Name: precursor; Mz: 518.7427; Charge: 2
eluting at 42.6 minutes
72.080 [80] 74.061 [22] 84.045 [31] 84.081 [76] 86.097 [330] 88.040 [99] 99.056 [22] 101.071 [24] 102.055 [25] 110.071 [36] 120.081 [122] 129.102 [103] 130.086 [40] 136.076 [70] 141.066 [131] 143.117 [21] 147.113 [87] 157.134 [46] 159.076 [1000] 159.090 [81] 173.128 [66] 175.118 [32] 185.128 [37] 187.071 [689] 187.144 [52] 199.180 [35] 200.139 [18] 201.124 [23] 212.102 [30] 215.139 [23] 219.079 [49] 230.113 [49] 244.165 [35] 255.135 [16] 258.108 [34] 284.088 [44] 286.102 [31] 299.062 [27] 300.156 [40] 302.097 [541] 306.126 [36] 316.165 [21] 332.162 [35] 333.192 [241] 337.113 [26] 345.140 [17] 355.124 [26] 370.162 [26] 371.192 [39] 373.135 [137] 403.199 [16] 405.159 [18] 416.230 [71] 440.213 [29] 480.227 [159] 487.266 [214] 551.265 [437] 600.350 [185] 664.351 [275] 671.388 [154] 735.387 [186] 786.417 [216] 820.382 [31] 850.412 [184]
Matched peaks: 84.081 (K-NH3 immonium), 86.097 (L/I immonium), 88.040 (a1), 129.102 (y1-H2O), 130.086 (y1-NH3), 147.113 (y1), 157.134 (AL-CO internal), 159.076 (a2), 159.090 (W immonium), 185.128 (AL internal), 187.071 (b2), 219.079 (AM(+15.99) internal), 258.108 (ADA internal), 284.088 (b3-H2O), 300.156 (DAL internal), 302.097 (b3), 316.165 (y2-NH3), 332.162 (LAM(+15.99) internal), 333.192 (y2), 345.140 (a4), 355.124 (b4-H2O), 371.192 (ADAL internal), 373.135 (b4), 403.199 (ALAM(+15.99) internal), 405.159 (AM(+15.99)W internal), 416.230 (y3-CH4SO), 480.227 (y3), 487.266 (y4-CH4SO), 551.265 (y4), 600.350 (y5-CH4SO), 664.351 (y5), 671.388 (y6-CH4SO), 735.387 (y6), 786.417 (y7-CH4SO), 850.412 (y7)
Leading candidate: DADALAM(+15.99)WK
Certainty: very high, 99%
PTMs: oxidation on M7
Formula: C45H69N11O15S
Theoretical neutral mass: 1035.4695 Da
Precursor mass error: +1.3 ppm
Cleavages seen: 7 of 8
Source protein: arginine--tRNA ligase (SMACR_08028, A0A8S8ZRE2)
Protein positions: 374-382
Residues the ladder does not order: D1-A2

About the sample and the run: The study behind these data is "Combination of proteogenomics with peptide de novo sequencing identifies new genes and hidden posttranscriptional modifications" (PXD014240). Biological source: Sordaria macrospora. Mycelium ground in liquid nitrogen, buffer extraction, ethanol precipitation, trypsin or GluC digestion; fractionated peptides on Ultimate 3000 nanoLC with Q Exactive HF, or unfractionated on Orbitrap Fusion Lumos for label-free quantification and PRM; PEAKS searches. Recorded for this sample: strain: R19027 (wild type); genotype: wild type; genome: PRJNA391581; material: mycelium; time: 7 days; medium: BMM liquid medium; method: trypsin digestion, pH 8. The protease here was trypsin.